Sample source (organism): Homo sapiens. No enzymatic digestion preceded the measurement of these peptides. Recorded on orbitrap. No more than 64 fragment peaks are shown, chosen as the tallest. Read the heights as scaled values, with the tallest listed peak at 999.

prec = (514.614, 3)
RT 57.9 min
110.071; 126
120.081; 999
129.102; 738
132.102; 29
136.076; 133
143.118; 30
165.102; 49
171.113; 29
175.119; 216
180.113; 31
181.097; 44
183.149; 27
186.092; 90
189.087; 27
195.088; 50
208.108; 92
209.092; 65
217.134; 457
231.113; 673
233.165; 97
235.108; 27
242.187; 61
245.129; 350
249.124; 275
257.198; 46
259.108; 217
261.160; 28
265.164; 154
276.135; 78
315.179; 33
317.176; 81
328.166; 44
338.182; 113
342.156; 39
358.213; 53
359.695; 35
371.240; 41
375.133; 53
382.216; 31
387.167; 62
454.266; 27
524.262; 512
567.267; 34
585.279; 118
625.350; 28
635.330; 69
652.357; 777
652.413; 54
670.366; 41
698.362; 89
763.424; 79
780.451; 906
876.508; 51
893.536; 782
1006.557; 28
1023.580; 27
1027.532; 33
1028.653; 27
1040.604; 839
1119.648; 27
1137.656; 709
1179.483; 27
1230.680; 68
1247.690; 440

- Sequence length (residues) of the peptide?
  Number of residues: 11.

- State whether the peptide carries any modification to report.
  No, none.

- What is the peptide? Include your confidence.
  EFQPFLKKWYR (prob. 0.99)

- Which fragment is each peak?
  immonium F at 120.081, immonium Y at 136.076, y1 at 175.119, PF-28 internal at 217.134, FL-28 internal at 233.165, LK internal at 242.187, PF internal at 245.129, a2 at 249.124, KK internal at 257.198, b2-18 at 259.108, FL internal at 261.160, FQ internal at 276.135, KW internal at 315.179, y2 at 338.182, PFL internal at 358.213, y5-17(2+) at 382.216, b3-18 at 387.167, y3 at 524.262, y4-17 at 635.330, y4 at 652.357, y5-17 at 763.424, y5 at 780.451, y6-17 at 876.508, y6 at 893.536, y7-17 at 1023.580, y7 at 1040.604, y8 at 1137.656

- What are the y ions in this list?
  y1, y2, y3, y4, y5, y6, y7 and y8.

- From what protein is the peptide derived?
  Interferon-induced helicase C domain-containing protein 1 (IFIH1, Q9BYX4), residues 376 to 386.